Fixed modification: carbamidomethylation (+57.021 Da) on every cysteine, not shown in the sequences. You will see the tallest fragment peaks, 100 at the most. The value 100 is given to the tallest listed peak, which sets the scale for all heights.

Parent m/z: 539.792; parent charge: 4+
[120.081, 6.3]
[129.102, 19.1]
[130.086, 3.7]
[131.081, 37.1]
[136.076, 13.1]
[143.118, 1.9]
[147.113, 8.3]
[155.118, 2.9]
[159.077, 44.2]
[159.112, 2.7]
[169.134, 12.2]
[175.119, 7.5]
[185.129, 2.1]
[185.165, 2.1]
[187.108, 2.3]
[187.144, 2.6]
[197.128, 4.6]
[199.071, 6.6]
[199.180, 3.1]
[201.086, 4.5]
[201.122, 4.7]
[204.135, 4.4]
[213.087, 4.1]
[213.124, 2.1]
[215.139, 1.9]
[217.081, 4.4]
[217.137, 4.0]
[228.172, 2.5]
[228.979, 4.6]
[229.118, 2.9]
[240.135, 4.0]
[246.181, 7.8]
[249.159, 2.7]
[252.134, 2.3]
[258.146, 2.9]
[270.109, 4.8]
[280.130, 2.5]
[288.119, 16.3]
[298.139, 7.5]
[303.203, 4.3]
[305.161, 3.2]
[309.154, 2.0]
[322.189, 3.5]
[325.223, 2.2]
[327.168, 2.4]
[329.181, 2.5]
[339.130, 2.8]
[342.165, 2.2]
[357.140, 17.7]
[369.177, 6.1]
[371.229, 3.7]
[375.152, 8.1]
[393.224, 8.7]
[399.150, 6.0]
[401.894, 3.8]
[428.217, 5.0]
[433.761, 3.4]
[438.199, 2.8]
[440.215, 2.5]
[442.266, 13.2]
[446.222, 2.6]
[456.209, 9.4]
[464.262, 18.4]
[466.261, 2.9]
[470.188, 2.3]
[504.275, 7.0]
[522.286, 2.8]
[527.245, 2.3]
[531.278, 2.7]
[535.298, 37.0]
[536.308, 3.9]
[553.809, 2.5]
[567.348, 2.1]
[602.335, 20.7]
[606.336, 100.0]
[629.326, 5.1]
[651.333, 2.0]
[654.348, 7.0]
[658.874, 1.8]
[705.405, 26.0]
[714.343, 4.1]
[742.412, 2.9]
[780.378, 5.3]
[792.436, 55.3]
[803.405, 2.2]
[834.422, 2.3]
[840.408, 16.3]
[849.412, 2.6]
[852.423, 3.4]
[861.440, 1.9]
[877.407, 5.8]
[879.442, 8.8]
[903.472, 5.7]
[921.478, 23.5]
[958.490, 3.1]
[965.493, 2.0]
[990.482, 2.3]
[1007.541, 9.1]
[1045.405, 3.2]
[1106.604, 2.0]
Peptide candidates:
- KEIAPDADIPVKVEEFEVK: 0.99
Formula: C98H158N22O32
Cleavages seen: 14 of 18
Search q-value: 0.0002
Residues whose order the peaks leave open: K1-E2, P5-D6, A7-D8, F16-E17
Assignments: 147.113 -> y1, 246.181 -> y2, 522.286 -> y4, 651.333 -> y5, 780.378 -> y6, 879.442 -> y7, 1007.541 -> y8, 504.275 -> y8(2+), 1106.604 -> y9, 553.809 -> y9(2+), 602.335 -> y10(2+), 401.894 -> y10(3+), 658.874 -> y11(2+), 258.146 -> b2, 371.229 -> b3, 442.266 -> b4, 654.348 -> b6, 840.408 -> b8, 129.102 -> y1-18, 130.086 -> y1-17, 228.172 -> y2-18, 861.440 -> y7-18, 240.135 -> b2-18, 213.124 -> b4-17(2+), 535.298 -> precursor-18(4+), 325.223 -> internal PVK, 399.150 -> internal PDAD, 120.081 -> immonium F

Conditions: Conditions of this sample: organism: Metallosphaera javensis and Candidatus Micrarchaeota ARM-1; material: whole cells; treatment: co-culture with symbiont ARM-1. The digestion used trypsin. Instrument used: Orbitrap Exploris 480. Fragmentation used: HCD.